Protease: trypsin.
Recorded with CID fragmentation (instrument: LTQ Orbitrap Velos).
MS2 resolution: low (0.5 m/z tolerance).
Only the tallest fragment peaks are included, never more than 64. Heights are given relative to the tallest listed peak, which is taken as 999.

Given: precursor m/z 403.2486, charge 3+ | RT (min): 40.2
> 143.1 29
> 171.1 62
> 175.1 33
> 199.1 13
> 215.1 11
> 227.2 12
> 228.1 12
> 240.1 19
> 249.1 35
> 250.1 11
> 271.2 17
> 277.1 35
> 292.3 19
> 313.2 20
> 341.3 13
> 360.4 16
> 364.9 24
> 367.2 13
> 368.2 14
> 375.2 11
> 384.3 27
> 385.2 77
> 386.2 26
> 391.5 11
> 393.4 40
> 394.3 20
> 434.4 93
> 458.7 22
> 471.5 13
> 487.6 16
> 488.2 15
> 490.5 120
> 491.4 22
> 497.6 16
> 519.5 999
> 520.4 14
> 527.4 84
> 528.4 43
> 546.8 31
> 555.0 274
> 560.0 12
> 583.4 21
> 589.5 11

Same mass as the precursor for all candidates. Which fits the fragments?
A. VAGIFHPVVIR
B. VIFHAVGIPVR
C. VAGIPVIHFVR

Answer: A

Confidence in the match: 99%
Matched peaks: a2 (143.1); b2 (171.1); y1 (175.1); y7^2 (434.4); y8^2 (490.5); y9^2 (519.5); y10^2 (555.0); y5 (583.4)